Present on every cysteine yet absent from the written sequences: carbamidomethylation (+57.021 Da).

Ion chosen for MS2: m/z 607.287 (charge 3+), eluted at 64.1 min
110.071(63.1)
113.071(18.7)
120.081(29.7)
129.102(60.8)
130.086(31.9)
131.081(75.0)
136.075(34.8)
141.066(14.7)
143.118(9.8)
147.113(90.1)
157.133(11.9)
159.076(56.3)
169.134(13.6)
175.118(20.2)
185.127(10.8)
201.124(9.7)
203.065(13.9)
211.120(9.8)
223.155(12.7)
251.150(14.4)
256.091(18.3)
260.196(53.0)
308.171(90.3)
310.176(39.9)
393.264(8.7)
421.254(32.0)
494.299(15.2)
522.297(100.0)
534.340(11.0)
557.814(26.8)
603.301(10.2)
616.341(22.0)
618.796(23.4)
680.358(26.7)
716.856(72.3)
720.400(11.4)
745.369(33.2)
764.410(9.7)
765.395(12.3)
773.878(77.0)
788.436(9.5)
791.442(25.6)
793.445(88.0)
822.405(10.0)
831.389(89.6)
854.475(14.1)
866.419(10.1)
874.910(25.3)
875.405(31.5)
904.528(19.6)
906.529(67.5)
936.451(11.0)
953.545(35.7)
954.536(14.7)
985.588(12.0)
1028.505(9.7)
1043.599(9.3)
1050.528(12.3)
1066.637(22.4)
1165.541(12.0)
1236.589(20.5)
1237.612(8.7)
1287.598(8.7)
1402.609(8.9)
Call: ASN[Deamidated]GGPVADFDRNEELK 99%
Formula: C76H118N22O30
Matched intensity: 45%
Backbone bonds with an ion: 11 of 16
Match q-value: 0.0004
Residues the ladder does not order: P6-V7, F10-D11, R12-E15
Explained peaks:
120.081	Imm-F
129.102	y1-H2O
130.086	y1-NH3
131.081	a2
141.066	b2-H2O
147.113	y1
159.076	b2
256.091	b3-H2O
260.196	y2
618.796	y10++
716.856	y12++
745.369	y13++
773.878	y14++
788.436	y6
831.389	y15++
874.910	y16++
875.405	y16++ isotope
1050.528	y8
1165.541	y9
1236.589	y10

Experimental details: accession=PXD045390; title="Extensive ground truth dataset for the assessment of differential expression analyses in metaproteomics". Proteins were proteolysed with trypsin. The instrument in this experiment was Orbitrap Exploris 480; ions were fragmented by HCD.